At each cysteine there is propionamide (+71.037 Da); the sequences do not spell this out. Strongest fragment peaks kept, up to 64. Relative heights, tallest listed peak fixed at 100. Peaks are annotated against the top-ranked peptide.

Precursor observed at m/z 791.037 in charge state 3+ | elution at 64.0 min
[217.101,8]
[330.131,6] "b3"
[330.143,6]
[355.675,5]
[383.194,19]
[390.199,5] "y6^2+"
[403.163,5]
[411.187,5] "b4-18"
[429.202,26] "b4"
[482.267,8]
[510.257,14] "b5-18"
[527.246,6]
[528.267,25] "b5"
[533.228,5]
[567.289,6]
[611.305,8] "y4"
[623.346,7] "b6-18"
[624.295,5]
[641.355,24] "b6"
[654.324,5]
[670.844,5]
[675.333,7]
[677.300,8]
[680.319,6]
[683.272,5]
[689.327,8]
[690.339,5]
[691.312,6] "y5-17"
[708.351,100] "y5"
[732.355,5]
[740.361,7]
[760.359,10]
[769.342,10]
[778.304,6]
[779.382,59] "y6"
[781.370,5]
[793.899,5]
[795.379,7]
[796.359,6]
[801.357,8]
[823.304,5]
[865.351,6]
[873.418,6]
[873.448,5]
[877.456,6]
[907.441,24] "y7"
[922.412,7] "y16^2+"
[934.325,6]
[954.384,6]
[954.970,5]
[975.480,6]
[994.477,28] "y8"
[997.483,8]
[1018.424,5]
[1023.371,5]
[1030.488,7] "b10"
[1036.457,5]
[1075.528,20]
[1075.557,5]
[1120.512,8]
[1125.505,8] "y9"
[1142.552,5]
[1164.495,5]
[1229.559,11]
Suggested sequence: EAEVVLCGGTESMSQAPYCVR (confidence 99%)
PTMs: only the fixed ones
Calculated monoisotopic mass: 2370.0654 Da
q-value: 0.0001
From protein: 3-ketoacyl-CoA thiolase, mitochondrial (ACAA2, P42765)
Protein positions: 110-130
Protein's organism: Homo sapiens
Precursor neutral mass: 2370.089 Da
Order not fixed by the main ion series: E1-E3, C7-T10, E11-S12, Y18-R21

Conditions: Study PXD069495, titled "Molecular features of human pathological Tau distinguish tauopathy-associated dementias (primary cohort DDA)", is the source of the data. Sample species: Homo sapiens. Experimental condition: material: cerebral cortex; clinical group: Alzheimer disease; extract: sarkosyl-insoluble fraction. The sample was digested using trypsin. MS instrument: timsTOF Pro.